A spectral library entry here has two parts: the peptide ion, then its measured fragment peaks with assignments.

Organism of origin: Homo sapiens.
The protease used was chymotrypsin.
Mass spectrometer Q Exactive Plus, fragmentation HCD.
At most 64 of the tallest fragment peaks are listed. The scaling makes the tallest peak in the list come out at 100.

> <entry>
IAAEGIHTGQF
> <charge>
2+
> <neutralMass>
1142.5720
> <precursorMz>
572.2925
m/e        rel. int.  assignment
101.071    4          immonium Q
102.055    4          immonium E
106.607    4
110.071    13         immonium H
115.086    8          int AA-CO
120.081    24         immonium F
129.102    9
136.076    4
143.081    8          int AA
157.120    3
157.133    96         a2+
166.086    18         y1+
173.092    6          int AE-CO
177.102    19
182.081    12
185.128    100        b2+
187.108    14
201.087    9          int AE
205.097    40
211.144    4
239.113    7          int HT
256.165    17         b3+
259.143    5
269.113    22
272.124    4          int AAE
276.134    4          y2-H2O+
277.118    4          y2-NH3+
304.164    12
308.171    6          int GIH
373.186    4
385.207    3          b4+
391.199    7
409.220    5          int GIHT
424.193    5          int HTGQ
480.252    4
508.251    15
579.289    9
589.272    37         y5+
591.290    3
594.301    6
595.292    4
609.296    11
666.318    4
680.335    6
683.343    4
702.353    3          y6+
723.341    5
737.355    3
741.361    5          y7-H2O+
742.353    6          y7-NH3+
759.376    27         y7+
776.363    4
794.379    17
853.379    3
865.408    10
870.407    10         y8-H2O+
871.393    5          y8-NH3+
888.417    20         y8+
941.448    11         y9-H2O+
942.434    10         y9-NH3+
959.455    65         y9+
978.500    6          b10+
1012.483   7          y10-H2O+
1030.492   38         y10+
Confidence in the match: almost certain

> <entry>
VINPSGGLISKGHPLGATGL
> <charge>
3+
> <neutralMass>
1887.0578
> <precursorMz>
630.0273
m/e        rel. int.  assignment
110.072    3          immonium H
120.081    8
129.102    10
132.102    14         y1+
136.076    4
143.118    5
150.058    8
159.076    4          int TG
166.086    7
184.108    5          int NP-CO
185.093    4          int PS
185.165    100        a2+
189.123    12         y2+
195.075    3
207.080    4
210.025    15
212.103    11         int NP
213.160    41         b2+
228.134    11         int IN
290.171    6          y3+
299.135    6          int NPS
327.203    12         b3+
379.129    3
384.223    5
396.151    4
412.218    9          int INPS
442.241    3
462.086    10
476.249    4
493.169    4
525.304    6          b11-NH3++
526.258    5
628.367    26         y7+
636.857    8
658.362    3
668.417    6
678.374    6
686.348    3
687.382    4
689.403    4          y15++
693.878    4
701.330    3
715.893    5
732.913    8          y16++
735.397    5
767.477    8
772.435    5          y17-H2O++
772.925    5          y17-NH3++
781.438    41         y17++
822.446    7          y9+
822.873    9
823.360    6
829.455    4          y18-H2O++
829.955    6          y18-NH3++
838.459    27         y18++
881.516    5
906.494    3
934.510    8
950.541    3          y10+
1037.574   14         y11+
1048.555   8
1150.659   9          y12+
1377.791   5          y15+
1464.820   4          y16+
Confidence in the match: almost certain

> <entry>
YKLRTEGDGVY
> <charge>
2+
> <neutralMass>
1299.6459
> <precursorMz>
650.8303
m/e        rel. int.  assignment
101.072    4
102.055    5          immonium E
110.072    9
115.086    3
120.081    7
123.988    3
129.102    66
133.043    3
134.027    3
136.076    22         immonium Y
140.070    8
160.042    4
162.058    3
165.055    10
166.086    4
178.053    100
180.048    6
182.081    22         y1+
188.070    6
210.025    37
212.021    4
226.118    3
257.197    3
264.047    6
294.180    12
314.054    9
359.028    6
475.582    3
510.759    10         b9++
537.289    5
546.295    34
560.293    13         b10++
572.337    2
593.818    3
614.327    3
621.320    3
622.315    4
629.832    7
630.333    8
630.826    4
637.302    4
659.369    3
712.373    13
712.872    24
729.353    11
791.432    3
824.451    17
828.413    3
848.452    3
889.378    5
963.489    5          b8+
974.471    6
976.458    3
984.508    3
1002.465   10
1009.498   7          y9+
1010.486   3
1020.508   19         b9+
1091.584   9          a10+
1092.571   3
1119.580   8          b10+
1130.562   7
1131.564   8
1132.544   3
Confidence in the match: almost certain

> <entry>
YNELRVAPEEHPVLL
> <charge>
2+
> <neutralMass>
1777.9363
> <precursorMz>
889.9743
m/e        rel. int.  assignment
101.071    3
110.071    51         immonium H
120.081    5
129.102    9
133.511    3
136.075    9          immonium Y
148.741    5
169.133    29         int PV-CO
197.128    51         int PV
205.096    3
210.025    6
226.119    5
235.119    9          int HP
245.185    23         y2+
267.108    4          int EH
278.112    4          b2+
310.212    26         int PVL
325.186    9
328.222    3
334.186    3          int HPV
407.154    4          b3+
438.268    3
441.306    57         y4+
465.207    3
493.204    4          int PEEH
560.358    6
578.366    6          y5+
601.293    4          b10++
621.351    4          y11-H2O++
655.827    39
660.819    5          b11-H2O++
669.824    100        b11++
676.339    4          b5+
686.893    4          y12++
707.402    4          y6+
718.350    44         b12++
753.887    57
758.877    5          b13-H2O++
759.368    4          b13-NH3++
767.883    99         b13++
775.404    4          b6+
796.389    3
810.431    13
815.426    3          b14-H2O++
824.425    62         b14++
833.436    8
840.903    3
846.444    23         b7+
852.097    3
880.953    6
881.483    7
933.502    12         y8+
943.491    3          b8+
953.542    7
1044.523   3
1072.538   20         b9+
1077.482   4
1173.587   6          a10+
1201.585   63         b10+
1294.623   3
1310.651   18         a11+
1311.638   6
1321.599   3
1338.641   95         b11+
Confidence in the match: almost certain

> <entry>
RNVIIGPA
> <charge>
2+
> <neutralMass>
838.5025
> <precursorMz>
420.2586
m/e        rel. int.  assignment
102.055    3
104.053    5
110.071    14
120.081    40
127.087    26         int GP-CO
129.102    16
133.031    3
136.076    20
141.102    2
150.058    8
155.081    38         int GP
156.077    2
157.108    2
166.086    11
169.133    15
173.128    2
182.081    3
187.108    100        y2+
187.143    2
210.025    3
217.137    9
226.118    4          y3-H2O+
227.101    4
235.082    5
242.155    3          b4++
244.129    40         y3+
249.098    3
250.100    4
251.149    3
252.109    5
252.152    4
261.089    4
266.665    2
271.150    3          b2+
279.134    5
342.224    7          a3+
370.219    13         b3+
376.711    9
377.214    14
415.172    3
418.247    3
430.206    3
432.750    4
455.309    18         a4+
466.276    3          b4-NH3+
475.762    6
476.263    15
482.318    3
483.303    44         b4+
489.759    8
490.260    18
538.782    3
568.393    42         a5+
595.283    22
596.387    40         b5+
609.417    2
625.414    16         a6+
636.378    2          b6-NH3+
651.392    3
653.409    90         b6+
679.388    2
726.321    10
747.411    2
844.462    8
Confidence in the match: almost certain